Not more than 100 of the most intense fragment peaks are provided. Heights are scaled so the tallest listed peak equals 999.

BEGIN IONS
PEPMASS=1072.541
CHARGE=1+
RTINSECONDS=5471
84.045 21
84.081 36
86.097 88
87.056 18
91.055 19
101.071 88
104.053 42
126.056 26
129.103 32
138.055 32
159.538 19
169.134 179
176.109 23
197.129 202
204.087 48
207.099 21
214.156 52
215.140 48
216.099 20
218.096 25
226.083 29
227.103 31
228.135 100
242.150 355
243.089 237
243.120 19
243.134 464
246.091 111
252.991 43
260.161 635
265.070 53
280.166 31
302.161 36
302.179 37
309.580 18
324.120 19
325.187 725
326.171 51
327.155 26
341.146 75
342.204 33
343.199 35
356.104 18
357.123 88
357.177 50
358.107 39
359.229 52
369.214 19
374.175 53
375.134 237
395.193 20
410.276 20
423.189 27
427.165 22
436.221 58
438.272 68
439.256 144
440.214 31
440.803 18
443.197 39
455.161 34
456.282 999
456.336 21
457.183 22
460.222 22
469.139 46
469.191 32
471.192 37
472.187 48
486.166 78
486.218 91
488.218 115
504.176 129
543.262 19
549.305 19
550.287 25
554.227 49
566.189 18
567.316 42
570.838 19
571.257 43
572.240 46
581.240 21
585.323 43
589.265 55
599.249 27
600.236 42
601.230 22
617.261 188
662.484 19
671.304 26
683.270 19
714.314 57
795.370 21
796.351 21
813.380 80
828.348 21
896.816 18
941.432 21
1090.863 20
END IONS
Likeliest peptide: IEMNEPVQL
Confidence: 99%
Could also be: none close
Modifications: none | Monoisotopic mass: 1071.5270 Da | Intensity explained: 75% | Bond coverage: 7 of 8 | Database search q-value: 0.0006 | Protein: Proliferating cell nuclear antigen (PCNA, P12004) | Protein's organism: Homo sapiens | Precursor neutral mass: 1071.534 Da
Fragment annotation:
* 84.05 = immonium E-H2O
* 86.10 = immonium L/I
* 87.06 = immonium N
* 101.07 = immonium Q
* 104.05 = immonium M
* 169.13 = internal-PV-CO
* 197.13 = internal-PV
* 215.14 = a2
* 218.10 = internal-MN-CO
* 227.10 = internal-EP
* 228.14 = internal-VQ
* 242.15 = y2-H2O
* 243.13 = b2
* 246.09 = internal-MN
* 260.16 = y2
* 325.19 = internal-PVQ
* 326.17 = internal-EPV
* 341.15 = internal-NEP
* 357.12 = internal-EMN-H2O
* 359.23 = y3
* 374.18 = b3
* 375.13 = internal-EMN
* 438.27 = y4-H2O
* 439.26 = y4-NH3
* 440.21 = internal-NEPV
* 456.28 = y4
* 460.22 = a4
* 471.19 = b4-NH3
* 472.19 = internal-MNEP
* 488.22 = b4
* 504.18 = internal-EMNE
* 567.32 = y5-H2O
* 585.32 = y5
* 589.27 = a5
* 599.25 = b5-H2O
* 600.24 = b5-NH3
* 617.26 = b5
* 714.31 = b6
* 795.37 = b7-H2O
* 796.35 = b7-NH3
* 813.38 = b7
* 941.43 = b8

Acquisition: Taxonomy: Homo sapiens. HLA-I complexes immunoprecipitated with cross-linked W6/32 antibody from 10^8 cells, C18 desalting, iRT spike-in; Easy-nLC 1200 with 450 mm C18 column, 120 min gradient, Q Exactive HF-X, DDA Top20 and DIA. Recorded for this sample: strain: HAP1; material: cultured cells; extract: HLA class I immunopeptides (W6/32 immunoprecipitation). The experiment did not involve protease digestion of the sample. Spectra were acquired by HCD fragmentation.